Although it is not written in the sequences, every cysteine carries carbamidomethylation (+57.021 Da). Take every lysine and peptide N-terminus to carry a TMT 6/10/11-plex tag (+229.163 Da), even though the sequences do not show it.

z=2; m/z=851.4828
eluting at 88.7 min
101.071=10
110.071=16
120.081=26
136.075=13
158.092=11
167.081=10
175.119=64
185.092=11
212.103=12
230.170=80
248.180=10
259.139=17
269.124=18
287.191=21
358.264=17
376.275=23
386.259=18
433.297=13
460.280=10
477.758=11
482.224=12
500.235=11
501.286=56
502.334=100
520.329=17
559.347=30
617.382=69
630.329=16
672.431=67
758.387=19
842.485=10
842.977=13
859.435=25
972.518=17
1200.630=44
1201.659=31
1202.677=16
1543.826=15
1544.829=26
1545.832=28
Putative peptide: GVDEQTIIDILTR
Certainty: confident
Modifications: only the fixed ones
Formula: C71[13C]4H129N18[15N]O25
Precursor error: -0.1 ppm
Explained intensity: 50%
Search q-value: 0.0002
Protein match: Annexin (ANXA2, A0A669F038)
Taxon: Oreochromis niloticus
Measured neutral mass: 1700.951 Da
Order not shown by the fragments: I8-D9, I10-T12
Assignments:
502.334	y4
230.170	cleaved tag
175.119	y1
501.286	b3
1200.630	b9
859.435	b6
287.191	b1
758.387	b5
386.259	b2
259.139	y2-NH3
972.518	b7
358.264	a2
630.329	b4
158.092	y1-NH3
101.071	Q immonium

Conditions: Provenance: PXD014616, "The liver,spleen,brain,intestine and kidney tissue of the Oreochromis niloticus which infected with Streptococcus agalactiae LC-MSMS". Sample from Oreochromis niloticus niloticus. Sample details: fraction: 10. The digesting enzyme was trypsin. Precursors were fragmented using HCD; instrument: Q Exactive.